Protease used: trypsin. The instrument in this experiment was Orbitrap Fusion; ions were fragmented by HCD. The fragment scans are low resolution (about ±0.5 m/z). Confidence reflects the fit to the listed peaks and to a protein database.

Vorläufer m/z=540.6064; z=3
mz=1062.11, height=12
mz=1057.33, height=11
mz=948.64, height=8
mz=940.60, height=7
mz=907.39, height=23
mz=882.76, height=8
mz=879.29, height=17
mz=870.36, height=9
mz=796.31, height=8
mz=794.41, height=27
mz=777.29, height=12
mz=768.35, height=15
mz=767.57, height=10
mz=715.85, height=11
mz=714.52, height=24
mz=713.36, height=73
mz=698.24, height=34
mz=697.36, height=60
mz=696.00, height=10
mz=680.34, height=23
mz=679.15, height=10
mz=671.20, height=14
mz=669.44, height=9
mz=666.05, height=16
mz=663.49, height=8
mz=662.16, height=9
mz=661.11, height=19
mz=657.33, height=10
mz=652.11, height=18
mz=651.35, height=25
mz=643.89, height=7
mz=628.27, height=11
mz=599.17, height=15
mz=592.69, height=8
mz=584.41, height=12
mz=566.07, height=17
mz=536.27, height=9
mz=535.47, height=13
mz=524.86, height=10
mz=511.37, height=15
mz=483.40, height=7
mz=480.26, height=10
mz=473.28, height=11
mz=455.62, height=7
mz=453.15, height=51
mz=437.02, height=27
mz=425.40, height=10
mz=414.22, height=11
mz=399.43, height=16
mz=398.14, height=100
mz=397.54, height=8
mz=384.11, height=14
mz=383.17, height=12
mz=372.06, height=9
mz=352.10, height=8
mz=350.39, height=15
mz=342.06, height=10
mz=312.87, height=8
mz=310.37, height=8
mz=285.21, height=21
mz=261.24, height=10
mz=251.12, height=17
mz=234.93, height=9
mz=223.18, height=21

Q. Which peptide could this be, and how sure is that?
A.
1. IFHPSDPLSDLHLE (confidence 0.99)

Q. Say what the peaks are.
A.
y3 or b3 398.14
y6 713.36
b6 697.36
b6 isotope 698.24
b7 794.41
y6 isotope 714.52
b8 907.39
y12^2 or b12^2 680.34
y4 511.37
y2 or b2 261.24
b7^2 397.54

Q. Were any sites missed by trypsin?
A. The peptide contains none.

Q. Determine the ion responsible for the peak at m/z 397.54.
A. m/z 397.54 is due to b7^2, that is, the first 7 residues (IFHPSDP), charge 2+.

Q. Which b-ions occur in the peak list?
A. b6, b7 and b8.

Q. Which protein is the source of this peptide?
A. Transcription regulator (NOT1, F4HVV6), residues 651 to 664; it is shared, with other genes numbering 3.